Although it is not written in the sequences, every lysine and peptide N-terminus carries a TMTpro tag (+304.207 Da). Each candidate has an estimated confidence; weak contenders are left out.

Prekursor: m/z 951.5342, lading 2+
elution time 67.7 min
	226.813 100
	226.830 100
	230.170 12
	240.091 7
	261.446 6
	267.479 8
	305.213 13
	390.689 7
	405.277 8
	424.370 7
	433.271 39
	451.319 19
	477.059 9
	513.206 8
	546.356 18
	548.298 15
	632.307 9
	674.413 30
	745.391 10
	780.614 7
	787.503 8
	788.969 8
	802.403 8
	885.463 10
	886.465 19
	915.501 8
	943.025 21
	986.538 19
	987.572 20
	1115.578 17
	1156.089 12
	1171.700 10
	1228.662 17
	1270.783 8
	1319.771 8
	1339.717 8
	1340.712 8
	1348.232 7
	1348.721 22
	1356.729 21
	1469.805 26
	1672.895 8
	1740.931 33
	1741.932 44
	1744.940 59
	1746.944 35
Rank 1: QIQIEAIAVGNGTAGR (0.90)
Mods: only the fixed ones
Chemical formula: C75[13C]7H141N23[15N]2O26
Precursor error: -6.1 ppm
Intensity explained: 32%
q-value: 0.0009
Organism: Bdellovibrio bacteriovorus
Measured neutral mass: 1901.054 Da
Stretches of unproven order: I7-A8, G10-R16
Peak labels: cleaved tag at 305.21, a1 at 405.28, b1 at 433.27, b2 at 546.36, y7 at 632.31, b3 at 674.41, b4 at 787.50, y10 at 915.50, precursor-NH3^2 at 943.03, y11 at 986.54, b6 at 987.57, y12 at 1115.58, b8 at 1171.70, y13 at 1228.66, y14 at 1356.73, y15 at 1469.81

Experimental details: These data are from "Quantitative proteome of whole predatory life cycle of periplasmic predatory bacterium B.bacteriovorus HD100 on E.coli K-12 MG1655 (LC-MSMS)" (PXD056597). Sample source (organism): Bdellovibrio bacteriovorus HD100. Recorded for this sample: strain: HD100 and K-12 MG1655; material: cell pellet; genotype: wild type; medium: Ca/HEPES buffer. enzyme=trypsin. Acquired on Orbitrap Fusion Lumos.